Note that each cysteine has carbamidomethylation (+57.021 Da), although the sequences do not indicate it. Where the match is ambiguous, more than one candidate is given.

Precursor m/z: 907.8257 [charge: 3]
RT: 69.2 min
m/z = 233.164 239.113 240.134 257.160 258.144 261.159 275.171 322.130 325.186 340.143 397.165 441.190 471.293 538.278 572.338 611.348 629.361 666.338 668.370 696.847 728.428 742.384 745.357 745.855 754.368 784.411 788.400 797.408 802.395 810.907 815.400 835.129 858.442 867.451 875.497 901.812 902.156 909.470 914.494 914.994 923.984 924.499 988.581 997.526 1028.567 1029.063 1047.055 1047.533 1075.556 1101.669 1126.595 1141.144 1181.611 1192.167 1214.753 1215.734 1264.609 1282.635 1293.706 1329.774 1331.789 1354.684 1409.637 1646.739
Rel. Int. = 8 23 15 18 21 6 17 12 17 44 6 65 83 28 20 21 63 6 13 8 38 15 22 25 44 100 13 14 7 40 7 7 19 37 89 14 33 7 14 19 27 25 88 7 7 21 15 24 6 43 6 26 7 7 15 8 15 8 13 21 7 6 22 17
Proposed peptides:
1. AMHTPKPSVGEEKDIIIFVGTPVQK (99%)
Formula: C123H201N31O36S
Share of listed intensity explained: 73%
Cleavages seen: 14 of 24
From protein: Proliferation marker protein Ki-67 (MKI67, P46013)
Protein positions: 1295-1319
Organism: Homo sapiens
Residues whose order the peaks leave open: A1-H3, P5-K6, P7-E12, P22-V23, Q24-K25
Interpreted peaks: 275.171 (y2 +QK), 471.293 (y4 +PV), 572.338 (y5 +T), 629.361 (y6 +G), 728.428 (y7 +V), 875.497 (y8 +F), 988.581 (y9 +I), 1101.669 (y10 +I), 1214.753 (y11 +I), 1329.774 (y12 +D), 1028.567 (y19++), 1141.144 (y21++ +PK), 340.143 (b3 +AMH), 441.190 (b4 +T), 666.338 (b6 +PK), 1264.609 (b12), 696.847 (b13++ +K), 754.368 (b14++ +D), 810.907 (b15++ +I), 867.451 (b16++ +I), 923.984 (b17++ +I), 997.526 (b18++ +F), 1047.055 (b19++ +V), 1075.556 (b20++ +G), 257.160 (y2-H2O), 258.144 (y2-NH3), 611.348 (y6-H2O), 322.130 (b3-H2O), 745.357 (b14-H2O++), 745.855 (b14-NH3++), 802.395 (b15-NH3++), 858.442 (b16-H2O++), 914.994 (b17-H2O++), 901.812 (precursor-H2O+++), 902.156 (precursor-NH3+++), 233.164 (int(IF-CO)), 239.113 (int(HT)), 261.159 (int(IF)), 325.186 (int(PVQ))

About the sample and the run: The sample was prepared from Homo sapiens. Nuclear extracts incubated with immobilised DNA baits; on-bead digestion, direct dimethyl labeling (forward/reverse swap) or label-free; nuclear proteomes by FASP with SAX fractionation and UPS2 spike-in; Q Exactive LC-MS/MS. The peptides come from proteins digested with trypsin. Fragmentation | HCD.